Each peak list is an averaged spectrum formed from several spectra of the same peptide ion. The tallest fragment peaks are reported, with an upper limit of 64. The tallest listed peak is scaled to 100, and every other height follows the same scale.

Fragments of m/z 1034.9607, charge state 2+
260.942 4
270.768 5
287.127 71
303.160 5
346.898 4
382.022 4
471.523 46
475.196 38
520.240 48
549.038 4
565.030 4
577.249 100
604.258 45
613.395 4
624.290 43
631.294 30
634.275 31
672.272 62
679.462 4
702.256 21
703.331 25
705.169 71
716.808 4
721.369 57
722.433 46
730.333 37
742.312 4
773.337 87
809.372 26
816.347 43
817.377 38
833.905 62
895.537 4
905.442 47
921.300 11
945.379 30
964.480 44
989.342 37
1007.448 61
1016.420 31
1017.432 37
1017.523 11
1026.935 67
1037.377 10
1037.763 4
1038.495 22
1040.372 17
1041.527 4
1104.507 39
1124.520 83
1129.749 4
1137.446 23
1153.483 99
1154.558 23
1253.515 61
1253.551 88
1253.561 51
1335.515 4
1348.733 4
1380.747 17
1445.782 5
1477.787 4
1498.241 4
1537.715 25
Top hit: GC[Carbamidomethyl]VSQVWVHAEPDEGDAGR - very likely, 90%
PTMs: carbamidomethylation on C2 | Calculated mass: 2067.9069 Da | Explained intensity: 33% | Bonds covered: 8 of 18 | Residues whose order the peaks leave open: G1-Q5, P12-D13, E14-R19
Fragment annotation: 475.20: internal C[Carbamidomethyl]VSQ | 577.25: y11^2 | 604.26: y6 | 631.29: b6 | 702.26: y7-17 | 816.35: y8 | 817.38: b7 | 945.38: y9 | 1016.42: y10 | 1017.43: y10 isotope | 1124.52: b10 | 1153.48: y11 | 1253.56: b11 | 1537.72: y14

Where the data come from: Sample from Zea mays. MS/MS fragmentation: CID.